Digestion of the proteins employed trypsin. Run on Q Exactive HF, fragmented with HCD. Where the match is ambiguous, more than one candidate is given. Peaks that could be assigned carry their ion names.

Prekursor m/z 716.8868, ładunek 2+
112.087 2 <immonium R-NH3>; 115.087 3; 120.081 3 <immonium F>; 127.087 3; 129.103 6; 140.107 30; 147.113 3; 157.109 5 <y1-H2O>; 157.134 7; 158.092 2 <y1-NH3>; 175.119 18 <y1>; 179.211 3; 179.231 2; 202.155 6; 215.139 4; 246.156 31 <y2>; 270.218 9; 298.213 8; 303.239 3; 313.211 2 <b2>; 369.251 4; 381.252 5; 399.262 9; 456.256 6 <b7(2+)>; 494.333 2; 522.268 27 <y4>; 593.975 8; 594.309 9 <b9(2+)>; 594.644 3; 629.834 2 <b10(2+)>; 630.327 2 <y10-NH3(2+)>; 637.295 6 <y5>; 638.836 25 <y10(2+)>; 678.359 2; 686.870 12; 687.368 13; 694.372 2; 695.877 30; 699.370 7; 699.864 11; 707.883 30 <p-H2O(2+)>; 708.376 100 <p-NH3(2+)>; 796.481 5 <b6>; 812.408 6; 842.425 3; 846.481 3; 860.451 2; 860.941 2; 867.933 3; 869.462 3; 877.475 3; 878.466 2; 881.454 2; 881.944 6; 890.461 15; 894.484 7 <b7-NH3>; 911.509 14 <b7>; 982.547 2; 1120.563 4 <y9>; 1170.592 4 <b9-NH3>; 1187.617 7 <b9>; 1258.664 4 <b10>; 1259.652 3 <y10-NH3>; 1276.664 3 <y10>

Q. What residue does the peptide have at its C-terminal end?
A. Arginine [R].

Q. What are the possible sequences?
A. RRLQIEDFEAR
Certainty: 99%

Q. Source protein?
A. NADH dehydrogenase [ubiquinone] 1 alpha subcomplex subunit 13 (NDUFA13, Q9P0J0), residues 58 to 68.

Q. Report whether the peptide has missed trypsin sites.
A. Total missed: 2 (after R1 and R2).

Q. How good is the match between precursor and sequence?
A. The error is +0.5 ppm, given a calculated m/z of 716.8864.

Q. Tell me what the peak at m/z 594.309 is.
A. m/z 594.309 is b9(2+): the first 9 residues (RRLQIEDFE), charge 2+.